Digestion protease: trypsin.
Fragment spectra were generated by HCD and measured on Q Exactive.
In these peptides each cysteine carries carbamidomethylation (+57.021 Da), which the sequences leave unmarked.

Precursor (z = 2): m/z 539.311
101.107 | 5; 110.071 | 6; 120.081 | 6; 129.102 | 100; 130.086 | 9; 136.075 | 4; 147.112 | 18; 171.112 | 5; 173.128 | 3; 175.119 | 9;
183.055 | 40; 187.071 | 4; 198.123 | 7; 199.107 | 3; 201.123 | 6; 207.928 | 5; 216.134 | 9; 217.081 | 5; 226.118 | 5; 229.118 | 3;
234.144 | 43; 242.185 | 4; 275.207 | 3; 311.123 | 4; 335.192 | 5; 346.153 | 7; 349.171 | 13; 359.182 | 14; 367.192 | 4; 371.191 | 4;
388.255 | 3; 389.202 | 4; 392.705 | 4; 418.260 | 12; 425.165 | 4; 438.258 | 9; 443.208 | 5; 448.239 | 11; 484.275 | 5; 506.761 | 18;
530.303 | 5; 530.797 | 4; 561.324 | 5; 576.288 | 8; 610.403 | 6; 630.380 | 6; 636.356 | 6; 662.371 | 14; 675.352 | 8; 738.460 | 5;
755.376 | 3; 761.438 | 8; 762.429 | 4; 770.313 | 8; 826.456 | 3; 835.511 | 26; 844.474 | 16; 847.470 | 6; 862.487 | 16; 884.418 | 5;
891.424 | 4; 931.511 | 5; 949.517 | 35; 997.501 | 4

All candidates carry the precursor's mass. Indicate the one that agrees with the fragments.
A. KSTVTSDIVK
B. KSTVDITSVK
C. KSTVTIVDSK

C, that is, KSTVTIVDSK. Ion types: b and y; matched: 8 for A, 7 for B and 13 for C.

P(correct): 99%
Ion assignments: 101.11: a1, 129.10: y1-H2O, 130.09: y1-NH3, 147.11: y1, 198.12: b2-H2O, 199.11: b2-NH3, 216.13: b2, 234.14: y2, 349.17: y3, 389.20: int. STVT, 448.24: y4, 530.30: precursor-H2O++, 530.80: precursor-NH3++, 561.32: y5, 630.38: b6, 662.37: y6, 761.44: y7, 844.47: b8, 862.49: y8, 931.51: b9, 949.52: y9